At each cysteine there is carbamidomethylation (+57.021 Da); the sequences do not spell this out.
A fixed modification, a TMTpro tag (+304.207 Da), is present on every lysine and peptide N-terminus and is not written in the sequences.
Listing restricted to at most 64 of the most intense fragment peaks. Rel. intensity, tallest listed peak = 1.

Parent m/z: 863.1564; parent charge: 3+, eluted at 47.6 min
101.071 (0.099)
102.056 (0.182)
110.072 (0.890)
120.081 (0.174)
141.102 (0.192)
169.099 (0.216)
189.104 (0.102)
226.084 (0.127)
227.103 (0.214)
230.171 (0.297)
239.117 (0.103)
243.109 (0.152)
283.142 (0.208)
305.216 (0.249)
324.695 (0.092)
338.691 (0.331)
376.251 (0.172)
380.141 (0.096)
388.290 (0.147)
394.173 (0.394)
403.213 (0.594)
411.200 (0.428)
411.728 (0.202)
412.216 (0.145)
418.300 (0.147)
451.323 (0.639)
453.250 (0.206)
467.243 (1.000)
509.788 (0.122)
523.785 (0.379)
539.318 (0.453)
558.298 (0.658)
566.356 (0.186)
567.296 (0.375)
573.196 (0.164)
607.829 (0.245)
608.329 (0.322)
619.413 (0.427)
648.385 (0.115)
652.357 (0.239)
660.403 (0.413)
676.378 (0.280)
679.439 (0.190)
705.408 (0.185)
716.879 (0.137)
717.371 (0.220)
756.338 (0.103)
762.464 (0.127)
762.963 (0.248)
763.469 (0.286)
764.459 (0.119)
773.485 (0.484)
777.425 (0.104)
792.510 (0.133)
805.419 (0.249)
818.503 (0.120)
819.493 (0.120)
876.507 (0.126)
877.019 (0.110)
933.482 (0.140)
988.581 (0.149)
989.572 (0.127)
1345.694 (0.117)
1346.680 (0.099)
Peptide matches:
#1 LGANLPCEADVHTLILDK, high, 90%
Formula: C102[13C]14H193N25[15N]4O34S; Calculated mass: 2586.4337 Da; Precursor mass error: +5.3 ppm; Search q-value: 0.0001; Protein: Centrosomal protein of 97 kDa (Cep97, Q9CZ62); Residues: 28-45
Matched peaks: 102.056 = imm(E) | 110.072 = imm(H) | 243.109 = int GAN | 305.216 = cleaved tag | 418.300 = b1 | 451.323 = y1 | 566.356 = y2 | 573.196 = int PCEAD | 660.403 = b4 | 679.439 = y3 | 773.485 = b5 | 792.510 = y4 | 1345.694 = b10

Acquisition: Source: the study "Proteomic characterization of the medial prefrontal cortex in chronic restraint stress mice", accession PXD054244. The sample was sourced from Mus musculus. Conditions of this sample: material: medial prefrontal cortex. The peptides result from digestion with trypsin. Note that the instrument was Orbitrap Fusion Lumos.